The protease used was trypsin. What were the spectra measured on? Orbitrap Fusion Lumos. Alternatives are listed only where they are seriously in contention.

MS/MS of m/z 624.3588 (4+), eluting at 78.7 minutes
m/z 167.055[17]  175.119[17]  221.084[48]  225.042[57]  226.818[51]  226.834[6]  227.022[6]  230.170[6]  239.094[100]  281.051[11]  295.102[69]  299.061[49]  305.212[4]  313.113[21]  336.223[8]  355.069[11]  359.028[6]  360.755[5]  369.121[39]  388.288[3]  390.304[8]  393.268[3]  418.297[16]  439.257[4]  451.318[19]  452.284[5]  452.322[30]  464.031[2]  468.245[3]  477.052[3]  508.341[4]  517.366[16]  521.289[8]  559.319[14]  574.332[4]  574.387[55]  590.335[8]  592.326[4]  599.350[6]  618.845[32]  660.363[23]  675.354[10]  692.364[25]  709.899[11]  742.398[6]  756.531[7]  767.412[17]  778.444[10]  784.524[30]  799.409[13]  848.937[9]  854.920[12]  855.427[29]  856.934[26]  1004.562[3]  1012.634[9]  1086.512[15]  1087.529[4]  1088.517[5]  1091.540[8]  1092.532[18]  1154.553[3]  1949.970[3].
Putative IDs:
* (+304.21)-LVGPLIDVM(+15.99)GSAGEDLK(+304.21)R: 99%
Modified residues: a TMTpro tag on the N-terminus, oxidation on M9 and a TMTpro tag on K17
Calculated mass: 2493.4122 Da
Bond coverage: 11 of 17
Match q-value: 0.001
Residues whose order the peaks leave open: P4-L5, S11-D15, L16-K17
Assignments: y1 175.119 | tag ion 305.212 | y3^2 360.755 | a1 390.304 | b1 418.297 | int(PLID) 439.257 | b2 517.366 | b3 574.387 | y8^2 590.335 | y9^2 618.845 | y10-64^2 660.363 | y10^2 692.364 | a5 756.531 | y12-64^2 767.412 | b5 784.524 | y12^2 799.409 | y6-17 1004.562 | b7 1012.634